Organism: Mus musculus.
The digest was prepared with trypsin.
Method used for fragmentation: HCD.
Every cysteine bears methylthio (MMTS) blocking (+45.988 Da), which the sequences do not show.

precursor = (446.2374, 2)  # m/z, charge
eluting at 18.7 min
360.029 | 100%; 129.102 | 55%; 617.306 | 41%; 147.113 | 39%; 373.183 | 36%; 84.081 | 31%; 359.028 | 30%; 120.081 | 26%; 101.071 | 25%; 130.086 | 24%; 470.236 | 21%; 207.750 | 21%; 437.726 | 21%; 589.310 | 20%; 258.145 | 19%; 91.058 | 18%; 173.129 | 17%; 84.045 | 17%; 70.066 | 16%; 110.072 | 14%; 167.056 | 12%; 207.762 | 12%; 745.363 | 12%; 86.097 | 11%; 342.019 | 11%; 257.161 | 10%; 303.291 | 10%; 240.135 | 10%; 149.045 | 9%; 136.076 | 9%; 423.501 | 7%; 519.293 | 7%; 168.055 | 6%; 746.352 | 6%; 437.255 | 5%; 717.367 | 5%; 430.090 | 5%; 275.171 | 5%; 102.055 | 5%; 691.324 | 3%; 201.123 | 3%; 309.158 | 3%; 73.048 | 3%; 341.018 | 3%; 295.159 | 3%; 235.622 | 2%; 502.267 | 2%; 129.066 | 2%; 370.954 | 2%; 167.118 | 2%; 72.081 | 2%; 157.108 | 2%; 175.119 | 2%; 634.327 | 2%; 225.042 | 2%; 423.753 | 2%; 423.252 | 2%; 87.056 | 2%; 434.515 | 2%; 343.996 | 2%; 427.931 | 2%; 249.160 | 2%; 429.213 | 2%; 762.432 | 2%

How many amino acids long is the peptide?
7 residues long.

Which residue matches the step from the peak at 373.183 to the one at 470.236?
Peak-to-peak difference 97.053; matches proline (P), residue mass 97.053.

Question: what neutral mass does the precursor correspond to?
890.460 Da [(m/z − 1.00728) × 2].

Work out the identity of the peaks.
y1 +K (147.11), y2 +Q (275.17), y4 +PF (519.29), b3 +RSE (373.18), b4 +P (470.24), b4^2 (235.62), b5 +F (617.31), b5^2 (309.16), b6 +Q (745.36), y1-18 (129.10), y1-17 (130.09), y2-18 (257.16), y2-17 (258.15), y4-17 (502.27), a5 (589.31), a6 (717.37), prec-17^2 (437.73), P immonium (70.07), E-18 immonium (84.05), K-17 immonium (84.08), Q immonium (101.07), E immonium (102.06), F immonium (120.08)

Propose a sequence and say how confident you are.
RSEPFQK
How sure: 90%

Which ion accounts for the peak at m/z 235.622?
m/z 235.622 represents b4^2, namely the first 4 residues (RSEP), charge 2+.